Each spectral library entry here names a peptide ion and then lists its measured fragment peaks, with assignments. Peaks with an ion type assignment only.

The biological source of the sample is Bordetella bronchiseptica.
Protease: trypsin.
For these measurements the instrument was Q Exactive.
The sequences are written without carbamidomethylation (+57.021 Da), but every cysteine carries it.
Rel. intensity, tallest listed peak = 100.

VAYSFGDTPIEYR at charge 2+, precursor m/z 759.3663
1184.552 : 14 (y10) | 1097.527 : 14 (y9) | 950.452 : 21 (y8) | 893.435 : 5 (y7) | 778.412 : 23 (y6) | 677.363 : 17 (y5)
338.182 : 13 (y2) | 334.176 : 5 (b3) | 322.140 : 5 (int(AYS)) | 316.164 : 6 (b3-H2O) | 251.102 : 6 (int(YS)) | 235.108 : 7 (int(AY))
233.093 : 7 (int(YS-H2O)) | 223.107 : 7 (int(YS-CO)) | 211.144 : 5 (int(PI)) | 207.113 : 14 (int(AY-CO)) | 199.108 : 5 (int(TP)) | 183.150 : 5 (int(PI-CO))
175.119 : 25 (y1) | 171.113 : 20 (b2) | 158.092 : 5 (y1-NH3) | 143.118 : 17 (a2) | 136.076 : 100 (imm(Y)) | 120.081 : 39 (imm(F))
102.055 : 5 (imm(E))
Conf.: almost certain, 99%

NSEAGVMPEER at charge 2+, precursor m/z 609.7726
888.431 : 39 (y8) | 817.388 : 35 (y7) | 661.296 : 35 (y5) | 530.257 : 39 (y4) | 513.229 : 14 (y4-NH3) | 331.124 : 23 (b3)
313.114 : 11 (b3-H2O) | 304.161 : 23 (y2) | 202.083 : 42 (b2) | 185.056 : 24 (b2-NH3) | 175.119 : 100 (y1) | 174.088 : 20 (a2)
158.093 : 26 (y1-NH3) | 112.087 : 16 (imm(R-NH3)) | 102.056 : 32 (imm(E))
Conf.: almost certain, 99%